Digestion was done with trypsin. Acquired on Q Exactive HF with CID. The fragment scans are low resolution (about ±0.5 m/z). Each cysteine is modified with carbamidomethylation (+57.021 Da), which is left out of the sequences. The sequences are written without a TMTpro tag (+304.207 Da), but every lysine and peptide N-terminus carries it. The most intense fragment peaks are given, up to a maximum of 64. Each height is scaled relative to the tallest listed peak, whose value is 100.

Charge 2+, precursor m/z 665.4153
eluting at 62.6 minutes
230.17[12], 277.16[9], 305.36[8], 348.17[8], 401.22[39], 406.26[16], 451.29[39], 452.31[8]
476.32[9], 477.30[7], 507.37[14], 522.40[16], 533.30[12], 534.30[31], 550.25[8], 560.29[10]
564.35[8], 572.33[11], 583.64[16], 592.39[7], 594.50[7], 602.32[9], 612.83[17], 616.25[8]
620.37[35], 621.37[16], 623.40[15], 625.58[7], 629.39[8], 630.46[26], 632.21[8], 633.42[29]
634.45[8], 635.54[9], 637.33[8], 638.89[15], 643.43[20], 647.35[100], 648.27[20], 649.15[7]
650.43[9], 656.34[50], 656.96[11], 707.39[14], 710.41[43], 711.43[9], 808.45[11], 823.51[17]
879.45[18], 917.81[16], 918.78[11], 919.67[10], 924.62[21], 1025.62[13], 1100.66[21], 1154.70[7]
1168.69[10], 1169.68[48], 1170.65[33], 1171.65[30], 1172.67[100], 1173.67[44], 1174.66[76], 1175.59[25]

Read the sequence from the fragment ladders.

The precursor appears at m/z 665.4153 with charge 2+; its neutral mass is 1328.816 Da.

y ions: C-terminus first, starting mass water plus a proton (19.018):
y1 451.29: +432.27 = K(+304.21)
y2 522.40: +71.11 = A
y3 623.40: +101.00 = T
y4 710.41: +87.01 = S
y5 823.51: +113.10 = L/I
y6 924.62: +101.11 = T
Last y -> MH+ (whole peptide): 405.20 = T with the terminal +304.21

Reading the b ions from the N-terminus, with a proton (1.007) as the start:
b1 406.26: +405.25 = T with the terminal +304.21
b2 507.37: +101.11 = T
b3 620.37: +113.00 = L/I
b4 707.39: +87.02 = S
b5 808.45: +101.06 = T
b6 879.45: +71.00 = A
Mass difference, last b ion to MH+ minus H2O: 432.36 = K(+304.21)

The sequence assigned to this spectrum is TTLSTAK, and its computed mass is 1328.816 Da. Note that the steps do not separate L from I.

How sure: very high
Identified fragments: b1 (406.26); y1 (451.29); y1+i (452.31); b2 (507.37); y2 (522.40); a3 (592.39); b3-H2O (602.32); b3 (620.37); b3+i (621.37); y3 (623.40); precursor-H2O^2 (656.34); b4 (707.39); y4 (710.41); y4+i (711.43); b5 (808.45); y5 (823.51); b6 (879.45); y6 (924.62)